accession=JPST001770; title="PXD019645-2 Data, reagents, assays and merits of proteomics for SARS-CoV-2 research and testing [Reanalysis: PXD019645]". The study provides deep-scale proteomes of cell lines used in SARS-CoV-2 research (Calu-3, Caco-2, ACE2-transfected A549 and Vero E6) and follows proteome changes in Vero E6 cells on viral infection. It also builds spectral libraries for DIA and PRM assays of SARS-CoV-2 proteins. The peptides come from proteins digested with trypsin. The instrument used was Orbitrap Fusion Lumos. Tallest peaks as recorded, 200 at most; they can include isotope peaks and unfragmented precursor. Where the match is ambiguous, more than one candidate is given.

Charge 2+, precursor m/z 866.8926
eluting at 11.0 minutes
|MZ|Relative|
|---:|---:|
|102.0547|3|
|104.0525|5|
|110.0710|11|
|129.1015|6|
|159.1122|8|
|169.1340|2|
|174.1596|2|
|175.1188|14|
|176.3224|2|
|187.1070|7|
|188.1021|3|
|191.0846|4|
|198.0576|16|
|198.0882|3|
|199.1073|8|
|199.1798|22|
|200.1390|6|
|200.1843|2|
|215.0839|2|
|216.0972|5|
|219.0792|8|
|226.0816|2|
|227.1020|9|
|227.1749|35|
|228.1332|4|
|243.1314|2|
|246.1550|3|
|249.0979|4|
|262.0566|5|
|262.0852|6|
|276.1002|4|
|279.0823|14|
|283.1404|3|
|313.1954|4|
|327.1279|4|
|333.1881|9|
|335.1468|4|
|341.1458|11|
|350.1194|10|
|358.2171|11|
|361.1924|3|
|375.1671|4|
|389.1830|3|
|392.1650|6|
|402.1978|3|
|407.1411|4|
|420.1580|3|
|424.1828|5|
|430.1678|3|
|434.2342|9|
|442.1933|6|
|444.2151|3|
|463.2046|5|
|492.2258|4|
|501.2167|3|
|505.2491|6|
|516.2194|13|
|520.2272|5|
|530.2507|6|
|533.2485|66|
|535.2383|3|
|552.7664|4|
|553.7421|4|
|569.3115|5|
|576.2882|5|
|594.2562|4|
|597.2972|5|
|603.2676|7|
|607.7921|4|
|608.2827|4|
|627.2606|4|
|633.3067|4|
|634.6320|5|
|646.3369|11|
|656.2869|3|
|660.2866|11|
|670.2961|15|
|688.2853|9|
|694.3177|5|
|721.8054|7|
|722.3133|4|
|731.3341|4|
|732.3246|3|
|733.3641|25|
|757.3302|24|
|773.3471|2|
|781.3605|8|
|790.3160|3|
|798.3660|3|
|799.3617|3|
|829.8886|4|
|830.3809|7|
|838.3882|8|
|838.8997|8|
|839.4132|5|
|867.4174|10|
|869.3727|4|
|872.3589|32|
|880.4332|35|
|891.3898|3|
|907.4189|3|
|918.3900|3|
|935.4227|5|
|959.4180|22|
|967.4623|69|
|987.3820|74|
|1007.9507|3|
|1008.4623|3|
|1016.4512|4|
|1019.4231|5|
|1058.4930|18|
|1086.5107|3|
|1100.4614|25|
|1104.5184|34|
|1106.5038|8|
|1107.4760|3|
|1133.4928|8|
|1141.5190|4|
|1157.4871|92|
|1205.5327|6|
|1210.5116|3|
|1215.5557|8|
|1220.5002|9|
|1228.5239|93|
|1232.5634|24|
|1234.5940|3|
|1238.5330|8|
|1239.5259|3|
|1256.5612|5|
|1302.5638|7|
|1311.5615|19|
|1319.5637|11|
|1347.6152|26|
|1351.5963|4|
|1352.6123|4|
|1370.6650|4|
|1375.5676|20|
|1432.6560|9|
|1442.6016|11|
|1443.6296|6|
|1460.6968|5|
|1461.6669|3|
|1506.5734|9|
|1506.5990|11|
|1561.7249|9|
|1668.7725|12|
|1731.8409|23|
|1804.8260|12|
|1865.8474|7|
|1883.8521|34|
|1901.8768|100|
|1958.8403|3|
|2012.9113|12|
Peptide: LLMM[+15.9949]AGIDDC[+57.0215]YTSAR
Confidence in the match: confident
Other contenders: none
Modifications: oxidation on M4 and carbamidomethylation on C10; Calculated mass: 1731.7630 Da; Error: +4.4 ppm; Explained intensity: 35%; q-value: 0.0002; Observed mass: 1731.771 Da
Marked peaks:
| m/z | ion |
|---|---|
| 104.0525 | M immonium |
| 175.1188 | y1 |
| 199.1798 | a2 |
| 200.1843 | a2 13C |
| 227.1749 | b2 |
| 246.1550 | y2 |
| 276.1002 | int(M[+15.9949]AG) |
| 333.1881 | y3 |
| 350.1194 | int(MM[+15.9949]A) |
| 358.2171 | b3 |
| 389.1830 | int(M[+15.9949]AGI) |
| 392.1650 | int(LMM[+15.9949]) |
| 407.1411 | int(MM[+15.9949]AG) |
| 434.2342 | y4 |
| 463.2046 | int(LMM[+15.9949]A) |
| 505.2491 | b4 |
| 569.3115 | b6-CH4SO |
| 576.2882 | b5 |
| 597.2972 | y5 |
| 633.3067 | b6 |
| 656.2869 | y12-CH4SO 2+ |
| 688.2853 | y12 2+ |
| 757.3302 | y6 |
| 872.3589 | y7 |
| 987.3820 | y8 |
| 1100.4614 | y9 |
| 1157.4871 | y10 |
| 1210.5116 | y11-H2O |
| 1228.5239 | y11 |
| 1311.5615 | y12-CH4SO |
| 1375.5676 | y12 |
| 1442.6016 | y13-CH4SO |
| 1506.5990 | y13 |